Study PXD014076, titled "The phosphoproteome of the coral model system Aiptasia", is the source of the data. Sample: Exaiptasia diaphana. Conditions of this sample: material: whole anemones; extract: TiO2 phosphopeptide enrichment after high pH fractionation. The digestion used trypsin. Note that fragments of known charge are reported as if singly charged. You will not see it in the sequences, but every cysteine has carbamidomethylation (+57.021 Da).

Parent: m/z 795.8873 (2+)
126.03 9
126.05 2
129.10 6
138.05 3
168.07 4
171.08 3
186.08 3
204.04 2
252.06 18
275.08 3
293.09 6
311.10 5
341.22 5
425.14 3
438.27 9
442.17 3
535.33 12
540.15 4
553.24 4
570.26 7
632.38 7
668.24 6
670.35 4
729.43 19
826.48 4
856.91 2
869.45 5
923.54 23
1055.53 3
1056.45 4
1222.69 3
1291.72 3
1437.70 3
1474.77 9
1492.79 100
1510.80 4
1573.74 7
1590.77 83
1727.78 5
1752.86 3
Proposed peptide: S[+79.9663]NSGNKPPPPPPPPK
Conf.: likely, 80%
Close rivals: SNS[+79.9663]GNKPPPPPPPPK, unlikely, 15%
Protein match: Uncharacterized protein (A0A913YEF8)
Protein positions: 307-321
Taxon: Exaiptasia diaphana
Identified fragments for the leading candidate: 341.22 y3, 438.27 y4, 535.33 y5, 632.38 y6, 729.43 y7, 826.48 y8, 923.54 y9, 1222.69 y12, 540.15 b5, 668.24 b6, 1056.45 b10, 129.10 y1-18, 1291.72 y13-18, 442.17 b5-98, 570.26 b6-98, 1055.53 b11-98, 1590.77 parent